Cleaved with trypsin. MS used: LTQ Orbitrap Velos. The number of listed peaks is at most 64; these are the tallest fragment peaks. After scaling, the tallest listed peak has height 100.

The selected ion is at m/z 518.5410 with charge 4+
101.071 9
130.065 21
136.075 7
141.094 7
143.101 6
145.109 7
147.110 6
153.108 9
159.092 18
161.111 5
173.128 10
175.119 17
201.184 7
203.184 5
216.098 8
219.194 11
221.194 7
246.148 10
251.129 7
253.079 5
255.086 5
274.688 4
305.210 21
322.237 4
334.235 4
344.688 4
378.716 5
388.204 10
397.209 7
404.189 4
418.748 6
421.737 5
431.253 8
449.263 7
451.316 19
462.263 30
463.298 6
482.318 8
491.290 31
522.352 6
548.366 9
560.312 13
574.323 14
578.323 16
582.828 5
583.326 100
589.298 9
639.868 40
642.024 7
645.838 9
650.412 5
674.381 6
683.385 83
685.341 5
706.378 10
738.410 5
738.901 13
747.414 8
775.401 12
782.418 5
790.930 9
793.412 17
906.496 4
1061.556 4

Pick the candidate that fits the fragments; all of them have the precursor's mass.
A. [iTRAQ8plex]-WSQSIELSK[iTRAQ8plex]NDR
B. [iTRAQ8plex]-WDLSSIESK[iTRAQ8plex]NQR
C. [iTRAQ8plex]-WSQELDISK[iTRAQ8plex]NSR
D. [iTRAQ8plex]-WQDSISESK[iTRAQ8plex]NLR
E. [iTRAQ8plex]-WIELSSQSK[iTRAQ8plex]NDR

A.

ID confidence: very high, 99%
Ions assigned:
Imm-Q: 101.071
Imm-W: 159.092
y1: 175.119
SQ internal: 216.098
whole tag: 305.210
y3: 404.189
y4²⁺: 418.748
y5²⁺: 462.263
a1: 463.298
b1: 491.290
b2-H2O: 560.312
y7-H2O²⁺: 574.323
b2: 578.323
y7²⁺: 583.326
y8²⁺: 639.868
y9-H2O²⁺: 674.381
y9²⁺: 683.385
b3: 706.378
y10-H2O²⁺: 738.410
y10-NH3²⁺: 738.901
y10²⁺: 747.414
b4-H2O: 775.401
y11-NH3²⁺: 782.418
y11²⁺: 790.930
b4: 793.412
b5: 906.496